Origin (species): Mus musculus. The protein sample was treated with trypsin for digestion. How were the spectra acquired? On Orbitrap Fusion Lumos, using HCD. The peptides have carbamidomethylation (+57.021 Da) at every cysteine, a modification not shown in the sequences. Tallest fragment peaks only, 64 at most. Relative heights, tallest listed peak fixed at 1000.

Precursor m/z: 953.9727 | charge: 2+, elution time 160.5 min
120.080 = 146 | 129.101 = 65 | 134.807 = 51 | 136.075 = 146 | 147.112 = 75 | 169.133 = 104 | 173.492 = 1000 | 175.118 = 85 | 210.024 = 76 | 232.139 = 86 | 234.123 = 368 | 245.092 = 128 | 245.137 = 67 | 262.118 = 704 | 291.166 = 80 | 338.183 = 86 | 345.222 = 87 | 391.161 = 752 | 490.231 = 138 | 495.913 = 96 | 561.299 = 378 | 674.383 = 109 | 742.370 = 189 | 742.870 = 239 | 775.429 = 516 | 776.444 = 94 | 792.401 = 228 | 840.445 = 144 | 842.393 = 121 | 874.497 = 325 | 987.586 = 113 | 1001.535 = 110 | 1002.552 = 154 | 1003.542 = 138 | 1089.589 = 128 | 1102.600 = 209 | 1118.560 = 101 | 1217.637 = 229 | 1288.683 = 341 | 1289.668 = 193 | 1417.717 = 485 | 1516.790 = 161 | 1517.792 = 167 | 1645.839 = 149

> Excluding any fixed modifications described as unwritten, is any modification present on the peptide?
No, none to report.

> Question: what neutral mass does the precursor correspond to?
It is 1905.931 Da, since (m/z − 1.00728) × 2 gives that value.

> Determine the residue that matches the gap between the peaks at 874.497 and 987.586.
The gap equals 113.089 and corresponds to leucine or isoleucine (L/I), which has a residue mass of 113.084.

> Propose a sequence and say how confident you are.
NFEVEADDLVTISELGR
Confidence: almost certain, 99%

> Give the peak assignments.
391.161 is b(3); 262.118 is b(2); 775.429 is y(7); 1417.717 is y(13); 561.299 is y(5); 234.123 is a(2); 1288.683 is y(12); 874.497 is y(8); 1217.637 is y(11); 1102.600 is y(10); 1517.792 is y(14) 13C; 1516.790 is y(14); 1645.839 is y(15); 120.080 is imm F; 490.231 is b(4); 245.092 is b(2)-NH3; 987.586 is y(9); 674.383 is y(6); 345.222 is y(3); 232.139 is y(2); 175.118 is y(1)

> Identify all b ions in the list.
b2, b3 and b4.

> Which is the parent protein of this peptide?
Dual specificity mitogen-activated protein kinase kinase 3 (Map2k3, O09110), residues 56 to 72.

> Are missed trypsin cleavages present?
It has none.

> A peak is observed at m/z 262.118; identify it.
Peak m/z 262.118 -> b(2): the first 2 residues (NF), charge 1+.